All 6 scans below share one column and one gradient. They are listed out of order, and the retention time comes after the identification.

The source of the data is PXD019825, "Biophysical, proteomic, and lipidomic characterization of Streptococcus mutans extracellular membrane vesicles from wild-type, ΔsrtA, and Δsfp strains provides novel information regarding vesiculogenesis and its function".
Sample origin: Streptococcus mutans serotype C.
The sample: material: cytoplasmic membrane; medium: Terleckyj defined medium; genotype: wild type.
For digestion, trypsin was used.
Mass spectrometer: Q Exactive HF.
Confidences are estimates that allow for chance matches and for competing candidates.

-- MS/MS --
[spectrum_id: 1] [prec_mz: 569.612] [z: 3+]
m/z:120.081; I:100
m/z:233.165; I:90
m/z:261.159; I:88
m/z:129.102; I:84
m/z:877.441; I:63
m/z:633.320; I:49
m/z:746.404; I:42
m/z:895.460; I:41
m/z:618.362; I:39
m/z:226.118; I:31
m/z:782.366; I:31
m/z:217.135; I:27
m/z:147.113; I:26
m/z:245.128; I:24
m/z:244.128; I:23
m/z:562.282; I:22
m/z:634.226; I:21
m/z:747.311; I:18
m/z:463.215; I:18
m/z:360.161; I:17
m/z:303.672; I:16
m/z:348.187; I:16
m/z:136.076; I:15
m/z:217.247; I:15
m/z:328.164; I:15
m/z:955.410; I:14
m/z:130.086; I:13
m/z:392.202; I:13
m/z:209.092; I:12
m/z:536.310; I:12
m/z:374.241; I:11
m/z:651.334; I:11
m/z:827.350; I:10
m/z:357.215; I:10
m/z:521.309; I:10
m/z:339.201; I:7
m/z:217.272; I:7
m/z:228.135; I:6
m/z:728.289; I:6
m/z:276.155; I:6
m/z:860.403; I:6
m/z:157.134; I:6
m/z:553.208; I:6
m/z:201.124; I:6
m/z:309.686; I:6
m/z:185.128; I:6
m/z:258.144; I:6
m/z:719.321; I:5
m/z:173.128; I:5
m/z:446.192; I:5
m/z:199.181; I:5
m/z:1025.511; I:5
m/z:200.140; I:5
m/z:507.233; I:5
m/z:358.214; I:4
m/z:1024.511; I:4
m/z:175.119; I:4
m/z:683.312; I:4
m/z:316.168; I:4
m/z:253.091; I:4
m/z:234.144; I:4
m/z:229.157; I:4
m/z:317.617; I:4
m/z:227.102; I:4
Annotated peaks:
y1 147.113
y2 261.159
y3 374.241
y4 521.309
y5 618.362
y5^2 309.686
b5 634.226
b5^2 317.617
b6 747.311
b7 860.403
y1-18 129.102
y1-17 130.086
y2-17 244.128
y3-17 357.215
b6-64 683.312
a6 719.321
PFL internal 358.214
Imm-F 120.081
Imm-Y 136.076
Best candidate: M[Oxidation]YAHDILNDPFLNK, probability 0.99
Probably co-isolated: LFMLAVDNSK [z=2] - y2 234.144, y3 348.187, b3 392.202, y4 463.215, y5 562.282, y6 633.320, y7 746.404, y8 877.441, y9 1024.511
Recorded at 68.7 min

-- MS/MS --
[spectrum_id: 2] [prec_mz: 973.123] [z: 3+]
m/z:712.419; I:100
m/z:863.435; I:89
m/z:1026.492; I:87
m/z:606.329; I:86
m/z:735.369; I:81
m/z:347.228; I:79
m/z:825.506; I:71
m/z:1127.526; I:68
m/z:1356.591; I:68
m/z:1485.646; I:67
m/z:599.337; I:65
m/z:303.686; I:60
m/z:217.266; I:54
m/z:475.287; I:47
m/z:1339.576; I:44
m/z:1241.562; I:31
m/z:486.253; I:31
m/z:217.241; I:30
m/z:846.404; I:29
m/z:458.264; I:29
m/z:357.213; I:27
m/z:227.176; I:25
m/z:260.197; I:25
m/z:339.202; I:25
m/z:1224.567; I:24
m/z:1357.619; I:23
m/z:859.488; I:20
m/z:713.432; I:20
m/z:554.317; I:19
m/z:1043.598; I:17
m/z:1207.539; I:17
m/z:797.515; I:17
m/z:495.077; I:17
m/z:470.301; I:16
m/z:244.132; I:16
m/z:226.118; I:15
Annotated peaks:
y2 260.197
y3 347.228
y4 475.287
y5 606.329
y6 735.369
y7 863.435
y8 1026.492
y9 1127.526
y10 1241.562
y11 1356.591
y12 1485.646
b2 244.132
b3 357.213
b4 486.253
b5 599.337
b6 712.419
b7 825.506
b9 1043.598
y4-17 458.264
y7-17 846.404
y10-17 1224.567
y11-17 1339.576
y20-18^2 1207.539
b2-18 226.118
b3-18 339.202
a7 797.515
II internal 227.176
Best candidate: DKLEIILFADNC[Carbamidomethyl]EDNTYQEMQSIK, probability 0.99
Recorded at 108.4 min

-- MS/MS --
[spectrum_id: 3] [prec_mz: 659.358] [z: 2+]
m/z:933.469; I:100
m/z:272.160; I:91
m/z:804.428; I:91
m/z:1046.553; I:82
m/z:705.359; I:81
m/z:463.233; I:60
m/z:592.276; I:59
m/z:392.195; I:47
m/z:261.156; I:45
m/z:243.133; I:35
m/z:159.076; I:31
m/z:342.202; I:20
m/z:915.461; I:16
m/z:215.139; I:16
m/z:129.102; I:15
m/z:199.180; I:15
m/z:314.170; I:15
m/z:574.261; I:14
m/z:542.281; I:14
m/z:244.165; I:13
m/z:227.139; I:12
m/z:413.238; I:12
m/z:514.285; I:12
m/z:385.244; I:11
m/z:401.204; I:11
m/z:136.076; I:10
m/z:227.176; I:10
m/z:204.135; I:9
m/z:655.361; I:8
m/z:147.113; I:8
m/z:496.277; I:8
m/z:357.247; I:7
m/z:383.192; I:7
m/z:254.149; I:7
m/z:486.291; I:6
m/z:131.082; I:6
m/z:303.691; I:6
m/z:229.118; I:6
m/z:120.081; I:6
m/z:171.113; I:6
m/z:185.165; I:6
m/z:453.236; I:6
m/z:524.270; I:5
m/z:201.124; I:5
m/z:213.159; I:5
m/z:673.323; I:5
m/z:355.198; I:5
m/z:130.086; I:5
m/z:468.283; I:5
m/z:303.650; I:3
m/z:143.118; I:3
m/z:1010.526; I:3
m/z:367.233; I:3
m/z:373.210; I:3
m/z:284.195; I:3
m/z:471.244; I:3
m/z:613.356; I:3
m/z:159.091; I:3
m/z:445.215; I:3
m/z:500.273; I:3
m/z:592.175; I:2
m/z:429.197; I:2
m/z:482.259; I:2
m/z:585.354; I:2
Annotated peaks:
y1 147.113
y2 204.135
y3 261.156
y4 392.195
y5 463.233
y6 592.276
y7 705.359
y8 804.428
y9 933.469
y10 1046.553
b2 159.076
b3 272.160
b4 385.244
b5 514.285
b6 613.356
y1-18 129.102
y1-17 130.086
y6-18 574.261
y9-18 915.461
b3-18 254.149
b4-18 367.233
b5-18 496.277
a2 131.082
a3 244.165
a4 357.247
a5 486.291
GI-28 internal 143.118
GI internal 171.113
VI-28 internal 185.165
IL-28 internal 199.180
EV-28 internal 201.124
VI internal 213.159
LE-28 internal 215.139
IL internal 227.176
EV internal 229.118
LE internal 243.133
GIL internal 284.195
IEA internal 314.170
LEV internal 342.202
GILE internal 413.238
EVIE internal 471.244
Best candidate: TGILEVIEAMGGK, probability 0.99
Recorded at 113.6 min

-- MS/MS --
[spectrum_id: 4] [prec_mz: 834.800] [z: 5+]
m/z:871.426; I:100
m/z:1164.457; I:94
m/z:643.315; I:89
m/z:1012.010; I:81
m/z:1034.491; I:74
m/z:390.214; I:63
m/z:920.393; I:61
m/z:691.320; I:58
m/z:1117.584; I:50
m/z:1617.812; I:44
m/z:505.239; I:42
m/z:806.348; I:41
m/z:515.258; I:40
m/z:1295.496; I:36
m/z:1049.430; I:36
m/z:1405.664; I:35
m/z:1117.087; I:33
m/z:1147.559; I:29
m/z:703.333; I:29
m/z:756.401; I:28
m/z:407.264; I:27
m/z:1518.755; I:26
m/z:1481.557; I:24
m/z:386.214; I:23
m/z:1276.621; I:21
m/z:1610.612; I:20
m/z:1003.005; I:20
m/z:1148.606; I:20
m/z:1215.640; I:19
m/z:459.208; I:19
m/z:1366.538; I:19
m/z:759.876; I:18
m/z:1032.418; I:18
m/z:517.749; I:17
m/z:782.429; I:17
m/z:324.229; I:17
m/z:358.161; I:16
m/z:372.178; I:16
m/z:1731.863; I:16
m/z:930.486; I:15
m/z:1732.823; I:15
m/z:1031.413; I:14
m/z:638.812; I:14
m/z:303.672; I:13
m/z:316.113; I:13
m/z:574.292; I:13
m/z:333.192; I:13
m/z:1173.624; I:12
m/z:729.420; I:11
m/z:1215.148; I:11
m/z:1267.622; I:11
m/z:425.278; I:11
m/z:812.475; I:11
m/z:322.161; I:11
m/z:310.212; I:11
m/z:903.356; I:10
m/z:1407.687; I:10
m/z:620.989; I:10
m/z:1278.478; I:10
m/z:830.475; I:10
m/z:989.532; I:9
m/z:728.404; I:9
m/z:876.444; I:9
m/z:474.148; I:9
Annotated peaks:
y2 333.192
y3 390.214
y4 505.239
y5 691.320
y6 806.348
y7 920.393
y8 1049.430
y9 1164.457
y10 1295.496
y11 1366.538
y12 1481.557
y13 1610.612
b4 386.214
b5 515.258
b6 643.315
b6^2 322.161
b7 756.401
b8 871.426
b9 1034.491
b9^2 517.749
b10^2 574.292
b11 1276.621
b11^2 638.812
b12 1405.664
b12^2 703.333
b13 1518.755
b13^2 759.876
b14 1617.812
b15 1731.863
b16^2 930.486
b17^2 1012.010
b19^2 1117.087
b20^2 1173.624
y7-17 903.356
y8-18 1031.413
y8-17 1032.418
y10-17 1278.478
b17-18^2 1003.005
b21-18^2 1215.148
b21-17^2 1215.640
a7 728.404
EDA internal 316.113
PII internal 324.229
IED internal 358.161
IEE internal 372.178
PIIT internal 425.278
TIED internal 459.208
DEND internal 474.148
b19^2 13C 1117.584
Best candidate: RSAAEQIDYIEELVNKYPIITIEDAMDENDWDGWK, probability 0.99
Recorded at 147.8 min

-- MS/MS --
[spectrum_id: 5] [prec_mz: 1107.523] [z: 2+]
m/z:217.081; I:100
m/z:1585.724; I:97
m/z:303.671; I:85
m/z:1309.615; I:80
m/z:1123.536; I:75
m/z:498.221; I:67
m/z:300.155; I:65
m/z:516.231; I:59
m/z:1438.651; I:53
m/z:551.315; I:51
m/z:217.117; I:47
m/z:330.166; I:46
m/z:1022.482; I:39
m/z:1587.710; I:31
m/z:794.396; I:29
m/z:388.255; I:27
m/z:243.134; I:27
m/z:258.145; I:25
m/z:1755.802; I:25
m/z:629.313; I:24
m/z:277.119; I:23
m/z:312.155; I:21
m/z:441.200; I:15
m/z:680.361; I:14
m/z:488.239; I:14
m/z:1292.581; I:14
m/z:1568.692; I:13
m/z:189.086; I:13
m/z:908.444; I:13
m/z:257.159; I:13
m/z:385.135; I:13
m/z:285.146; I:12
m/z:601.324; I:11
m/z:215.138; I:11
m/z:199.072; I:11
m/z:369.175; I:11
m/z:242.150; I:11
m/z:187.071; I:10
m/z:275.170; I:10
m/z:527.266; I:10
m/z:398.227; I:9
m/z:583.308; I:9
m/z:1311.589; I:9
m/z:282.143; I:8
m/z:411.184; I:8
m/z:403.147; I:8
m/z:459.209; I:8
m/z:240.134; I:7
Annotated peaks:
y2 275.170
y3 388.255
y4 551.315
y5 680.361
y6 794.396
y7 908.444
y8 1022.482
y9 1123.536
y10 1309.615
y11 1438.651
y12 1585.724
b2 217.081
b3 330.166
b4 459.209
b5 516.231
b6 629.313
y2-18 257.159
y2-17 258.145
y10-17 1292.581
y12-17 1568.692
b2-18 199.072
b3-18 312.155
b4-18 441.200
b5-18 498.221
a2 189.086
EG internal 187.071
EI-28 internal 215.138
LQ internal 242.150
EI internal 243.134
FE internal 277.119
IEG-18 internal 282.143
IEG internal 300.155
Best candidate: SEIEGIFEWTNNNEYLQK, probability 0.99
Recorded at 104.2 min

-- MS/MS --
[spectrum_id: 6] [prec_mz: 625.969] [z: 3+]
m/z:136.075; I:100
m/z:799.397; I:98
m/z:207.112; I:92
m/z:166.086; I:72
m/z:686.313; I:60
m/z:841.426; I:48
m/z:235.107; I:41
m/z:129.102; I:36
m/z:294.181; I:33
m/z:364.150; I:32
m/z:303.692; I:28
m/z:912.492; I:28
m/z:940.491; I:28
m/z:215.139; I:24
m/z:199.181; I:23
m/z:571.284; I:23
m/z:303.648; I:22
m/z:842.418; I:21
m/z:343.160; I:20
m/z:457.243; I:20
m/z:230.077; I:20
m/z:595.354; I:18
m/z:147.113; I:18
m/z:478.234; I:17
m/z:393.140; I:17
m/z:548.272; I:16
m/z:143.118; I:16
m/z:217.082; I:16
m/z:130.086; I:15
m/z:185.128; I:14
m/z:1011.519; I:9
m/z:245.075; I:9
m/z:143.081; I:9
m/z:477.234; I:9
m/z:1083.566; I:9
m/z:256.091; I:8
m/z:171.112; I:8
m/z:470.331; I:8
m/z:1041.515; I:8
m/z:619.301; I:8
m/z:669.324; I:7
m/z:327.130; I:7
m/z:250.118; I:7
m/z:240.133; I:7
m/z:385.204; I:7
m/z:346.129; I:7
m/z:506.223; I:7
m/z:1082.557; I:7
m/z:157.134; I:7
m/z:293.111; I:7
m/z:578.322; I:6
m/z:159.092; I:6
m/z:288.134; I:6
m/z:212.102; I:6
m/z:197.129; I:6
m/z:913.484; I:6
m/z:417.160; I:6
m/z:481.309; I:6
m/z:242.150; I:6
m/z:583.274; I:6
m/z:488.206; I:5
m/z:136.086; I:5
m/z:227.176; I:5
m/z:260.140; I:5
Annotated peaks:
y1 147.113
y2 294.181
y3 457.243
y4 571.284
y5 686.313
y6 799.397
y8 1041.515
b2 235.107
b3 364.150
b4 477.234
b5 548.272
b6 619.301
y1-18 129.102
y1-17 130.086
a2 207.112
AA internal 143.081
IA-28 internal 157.134
IA internal 185.128
II-28 internal 199.181
TD internal 217.082
II internal 227.176
DN internal 230.077
DE internal 245.075
YE internal 293.111
IDN internal 343.160
EIAA internal 385.204
DNY internal 393.140
ATDE internal 417.160
IDNY internal 506.223
Imm-Y 136.075
Best candidate: AYEIAATDEIIDNYFK, probability 0.99
Probably co-isolated: KPAALNMDVAADGTALGLF [z=3] - y1 166.086, b5 481.309, b6 595.354, b8 841.426, b9 940.491, b11 1082.557
Recorded at 108.8 min